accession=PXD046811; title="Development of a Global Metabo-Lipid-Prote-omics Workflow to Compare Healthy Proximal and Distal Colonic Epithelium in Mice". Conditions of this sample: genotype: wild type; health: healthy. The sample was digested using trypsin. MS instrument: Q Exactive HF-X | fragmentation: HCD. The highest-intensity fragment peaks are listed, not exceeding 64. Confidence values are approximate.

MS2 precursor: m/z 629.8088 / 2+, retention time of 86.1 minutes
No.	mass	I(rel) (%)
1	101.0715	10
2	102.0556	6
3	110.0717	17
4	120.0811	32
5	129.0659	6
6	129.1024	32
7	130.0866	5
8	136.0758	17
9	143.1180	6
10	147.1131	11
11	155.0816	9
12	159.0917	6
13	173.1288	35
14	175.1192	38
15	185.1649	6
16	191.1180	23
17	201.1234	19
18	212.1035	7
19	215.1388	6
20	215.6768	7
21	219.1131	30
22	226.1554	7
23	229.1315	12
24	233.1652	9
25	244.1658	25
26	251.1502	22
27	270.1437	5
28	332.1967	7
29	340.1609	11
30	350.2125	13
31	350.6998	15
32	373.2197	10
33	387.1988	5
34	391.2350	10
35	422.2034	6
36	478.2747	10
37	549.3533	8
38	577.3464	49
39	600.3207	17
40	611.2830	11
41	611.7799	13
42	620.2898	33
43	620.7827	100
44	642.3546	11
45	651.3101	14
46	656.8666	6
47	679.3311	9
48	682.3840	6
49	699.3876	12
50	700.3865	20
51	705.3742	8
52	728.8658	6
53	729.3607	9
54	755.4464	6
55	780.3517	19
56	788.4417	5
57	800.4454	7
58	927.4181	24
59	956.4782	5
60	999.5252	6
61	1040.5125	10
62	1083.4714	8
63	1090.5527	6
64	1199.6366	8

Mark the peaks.
102.06 imm. E; 120.08 imm. F; 136.08 imm. Y; 175.12 y1; 191.12 a2; 219.11 b2; 332.20 b3; 373.22 y3; 651.31 y5; 780.35 y6; 927.42 y7; 1040.51 y8

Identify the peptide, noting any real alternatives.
{"AFLFEYDTPR": "99%"}
Likely co-fragmented peptide: LHVVGAPGGQSLSLSLDDLHKFPK/4 at m/z 629.60, with 147.11 y1; 244.17 y2; 251.15 b2; 391.24 y3; 577.35 b6; 788.44 b9; 999.53 y8; 1199.64 y10